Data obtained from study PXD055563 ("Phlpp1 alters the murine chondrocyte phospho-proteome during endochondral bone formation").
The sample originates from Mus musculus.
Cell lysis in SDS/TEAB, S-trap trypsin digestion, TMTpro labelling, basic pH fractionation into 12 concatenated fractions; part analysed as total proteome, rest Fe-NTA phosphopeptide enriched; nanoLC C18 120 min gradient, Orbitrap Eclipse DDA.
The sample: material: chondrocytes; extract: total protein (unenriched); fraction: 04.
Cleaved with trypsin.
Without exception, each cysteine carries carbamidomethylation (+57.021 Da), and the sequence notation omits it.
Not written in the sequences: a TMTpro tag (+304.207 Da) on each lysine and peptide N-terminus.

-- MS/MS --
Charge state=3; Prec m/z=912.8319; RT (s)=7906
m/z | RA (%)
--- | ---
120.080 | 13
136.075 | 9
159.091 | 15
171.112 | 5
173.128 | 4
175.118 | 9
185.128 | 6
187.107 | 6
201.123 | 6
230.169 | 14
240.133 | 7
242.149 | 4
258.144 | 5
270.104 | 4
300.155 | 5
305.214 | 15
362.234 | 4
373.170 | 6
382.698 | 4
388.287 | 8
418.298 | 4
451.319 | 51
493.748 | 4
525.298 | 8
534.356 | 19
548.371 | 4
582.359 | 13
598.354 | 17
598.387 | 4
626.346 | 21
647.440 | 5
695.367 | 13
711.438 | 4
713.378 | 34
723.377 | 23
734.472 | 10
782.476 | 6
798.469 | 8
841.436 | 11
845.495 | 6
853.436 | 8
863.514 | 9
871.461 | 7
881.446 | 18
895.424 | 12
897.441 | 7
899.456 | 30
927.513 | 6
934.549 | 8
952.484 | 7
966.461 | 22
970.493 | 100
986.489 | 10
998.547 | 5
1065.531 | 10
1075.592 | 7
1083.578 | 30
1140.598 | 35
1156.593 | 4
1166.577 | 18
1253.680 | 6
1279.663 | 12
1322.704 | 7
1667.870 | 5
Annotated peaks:
ion	m/z
y1	451.32
y2	598.35
y3	711.44
y4	798.47
y5	927.51
y6	998.55
b1	362.23
b2	525.30
b3	626.35
b4	713.38
b5	899.46
b6	970.49
b7	1083.58
b8	1140.60
b9	1253.68
y2-CH4SO	534.36
y3-CH4SO	647.44
y4-CH4SO	734.47
y5-CH4SO	863.51
y6-CH4SO	934.55
b4-H2O	695.37
b5-H2O	881.45
b6-H2O	952.48
b10-H2O	1322.70
a5	871.46
IG internal	171.11
LS-CO internal	173.13
AI internal	185.13
SV internal	187.11
LS internal	201.12
GLS-H2O internal	240.13
AIG internal	242.15
GLS internal	258.14
ADL internal	300.16
SVAD internal	373.17
immonium Y	136.08
immonium W	159.09
intact tag	305.21
Suggested sequence: GYTSWAIGLSVADLAESIM[+15.9949]K
Assignment confidence: 0.99
Molecular formula: C111[13C]14H200N24[15N]4O37S
Calculated mass: 2735.4701 Da
Share of listed intensity explained: 70%
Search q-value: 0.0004
Protein match: L-lactate dehydrogenase A chain (Ldha, P06151)
Protein positions: 246-265
Species: Mus musculus
Order not fixed by the main ion series: S10-L14